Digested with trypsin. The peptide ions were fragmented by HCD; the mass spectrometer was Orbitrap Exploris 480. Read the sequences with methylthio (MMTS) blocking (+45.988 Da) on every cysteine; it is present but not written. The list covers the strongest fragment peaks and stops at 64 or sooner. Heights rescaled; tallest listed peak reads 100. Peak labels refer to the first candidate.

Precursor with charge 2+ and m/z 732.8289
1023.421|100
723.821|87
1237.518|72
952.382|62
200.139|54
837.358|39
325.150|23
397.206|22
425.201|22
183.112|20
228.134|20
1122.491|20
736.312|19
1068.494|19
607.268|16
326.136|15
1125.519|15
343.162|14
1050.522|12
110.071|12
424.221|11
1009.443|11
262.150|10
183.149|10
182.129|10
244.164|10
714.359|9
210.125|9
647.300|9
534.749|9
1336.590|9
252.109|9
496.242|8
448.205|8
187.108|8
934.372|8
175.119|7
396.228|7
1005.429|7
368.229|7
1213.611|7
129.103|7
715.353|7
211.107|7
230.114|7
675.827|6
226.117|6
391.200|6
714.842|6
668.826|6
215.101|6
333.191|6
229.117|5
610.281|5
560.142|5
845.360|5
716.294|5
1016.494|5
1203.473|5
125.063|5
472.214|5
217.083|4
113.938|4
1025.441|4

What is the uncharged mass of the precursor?
A neutral mass of 1463.643 Da follows from (m/z − 1.00728) × 2.

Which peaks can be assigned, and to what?
y1 +R 175.119; y2 +S 262.150; y5 +SEE 607.268; y6 +E 736.312; y7 +T 837.358; y8 +D 952.382; y9 +A 1023.421; y10 +V 1122.491; y11 +D 1237.518; y12 +V 1336.590; b2 +QV 228.134; b3 +D 343.162; y8-H2O 934.372; b2-H2O 210.125; b2-NH3 211.107; b3-H2O 325.150; b3-NH3 326.136; b4-H2O 424.221; b4-NH3 425.201; b5-NH3 496.242; b6-H2O 610.281; a2 200.139; parent-H2O^2 723.821; internal-VD-CO 187.108; internal-VD 215.101; internal-DT 217.083

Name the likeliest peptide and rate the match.
  QVDVADTESEESR - confident, 99%

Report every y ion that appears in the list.
y1, y2, y5, y6, y7, y8, y9, y10, y11 and y12.

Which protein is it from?
NBAS subunit of NRZ tethering complex (Nbas, F1M0U5), residues 2166 to 2178; it is shared, with other genes numbering 1.